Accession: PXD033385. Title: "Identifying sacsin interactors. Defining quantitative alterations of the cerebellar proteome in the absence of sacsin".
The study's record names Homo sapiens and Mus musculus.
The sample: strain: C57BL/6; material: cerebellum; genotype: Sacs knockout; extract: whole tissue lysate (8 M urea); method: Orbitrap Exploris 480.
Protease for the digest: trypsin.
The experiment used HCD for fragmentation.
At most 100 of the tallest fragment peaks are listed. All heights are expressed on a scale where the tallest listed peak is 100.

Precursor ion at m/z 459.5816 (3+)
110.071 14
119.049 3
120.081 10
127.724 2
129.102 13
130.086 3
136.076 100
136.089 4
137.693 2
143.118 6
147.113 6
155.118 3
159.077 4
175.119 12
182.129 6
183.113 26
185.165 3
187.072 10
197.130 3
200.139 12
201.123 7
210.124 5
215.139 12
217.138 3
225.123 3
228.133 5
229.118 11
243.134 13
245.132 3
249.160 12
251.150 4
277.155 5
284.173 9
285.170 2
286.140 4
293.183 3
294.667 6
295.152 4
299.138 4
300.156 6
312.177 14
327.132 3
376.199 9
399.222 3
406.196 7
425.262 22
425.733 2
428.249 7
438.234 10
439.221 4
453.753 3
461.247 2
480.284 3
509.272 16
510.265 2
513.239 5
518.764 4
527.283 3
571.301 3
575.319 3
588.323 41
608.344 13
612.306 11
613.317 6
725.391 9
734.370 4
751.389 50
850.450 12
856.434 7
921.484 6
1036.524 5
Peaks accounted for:
136.076  imm(Y)
751.389  y5
588.323  y4
425.262  y3
509.272  b5-H2O
110.071  imm(H)
312.177  y2
608.344  b6-H2O
175.119  y1
200.139  a2
249.160  YL-CO internal
850.450  y6
229.118  LD internal
187.072  DA internal
438.234  b4-H2O
376.199  y5++
201.123  LD-CO internal
921.484  y7
300.156  LDA internal
294.667  y4++
228.133  b2
210.124  b2-H2O
277.155  YL internal
1036.524  y8
299.138  YY-CO internal
295.152  y2-NH3
159.077  DA-CO internal
439.221  b4-NH3
518.764  y8++
251.150  LH internal
286.140  DAV internal
734.370  y5-NH3
399.222  VLDA internal
527.283  b5
571.301  y4-NH3
327.132  YY internal
425.733  y6++
510.265  b5-NH3
461.247  y7++
Peptide: QVLDAVYYLHR (very high)
Mods: none
Theoretical neutral mass: 1375.7248 Da
Backbone bonds with an ion: 9 of 10
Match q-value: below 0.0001
Observed mass: 1375.723 Da
Order taken from the database: Q1-V2